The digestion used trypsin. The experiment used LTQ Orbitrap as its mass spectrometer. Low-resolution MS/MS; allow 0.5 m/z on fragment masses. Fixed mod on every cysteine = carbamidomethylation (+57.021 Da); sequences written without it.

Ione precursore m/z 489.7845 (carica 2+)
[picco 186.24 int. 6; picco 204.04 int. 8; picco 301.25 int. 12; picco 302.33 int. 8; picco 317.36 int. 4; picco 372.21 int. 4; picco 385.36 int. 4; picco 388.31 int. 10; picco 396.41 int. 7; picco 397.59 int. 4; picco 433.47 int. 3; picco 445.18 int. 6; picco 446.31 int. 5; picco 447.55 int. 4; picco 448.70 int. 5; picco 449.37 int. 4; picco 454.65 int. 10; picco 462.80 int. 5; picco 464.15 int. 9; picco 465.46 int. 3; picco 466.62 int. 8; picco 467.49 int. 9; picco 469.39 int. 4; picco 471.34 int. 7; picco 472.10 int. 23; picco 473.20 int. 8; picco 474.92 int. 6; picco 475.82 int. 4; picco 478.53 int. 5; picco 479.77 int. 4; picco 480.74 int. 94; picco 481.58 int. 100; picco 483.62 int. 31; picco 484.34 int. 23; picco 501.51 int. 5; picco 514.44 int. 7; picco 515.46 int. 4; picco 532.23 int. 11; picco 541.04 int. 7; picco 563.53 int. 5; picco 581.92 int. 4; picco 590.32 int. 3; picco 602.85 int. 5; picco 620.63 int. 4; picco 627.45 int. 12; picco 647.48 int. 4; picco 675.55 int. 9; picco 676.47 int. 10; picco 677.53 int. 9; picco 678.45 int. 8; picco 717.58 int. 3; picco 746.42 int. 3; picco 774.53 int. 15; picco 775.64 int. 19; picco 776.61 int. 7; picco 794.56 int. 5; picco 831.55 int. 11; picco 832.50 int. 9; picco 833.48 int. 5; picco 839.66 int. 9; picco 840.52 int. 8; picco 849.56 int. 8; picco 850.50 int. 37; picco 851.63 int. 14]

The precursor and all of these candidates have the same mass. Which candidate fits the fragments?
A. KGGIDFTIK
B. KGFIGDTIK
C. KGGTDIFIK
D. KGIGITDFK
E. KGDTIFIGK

E

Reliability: very high
Fragment ions:
204.04,y2
301.25,b3
317.36,y3
388.31,b7^2 or y7-H2O^2
464.15,y4
480.74,precursor-H2O^2
775.64,b7
776.61,b7 isotope
850.50,y8
851.63,y8 isotope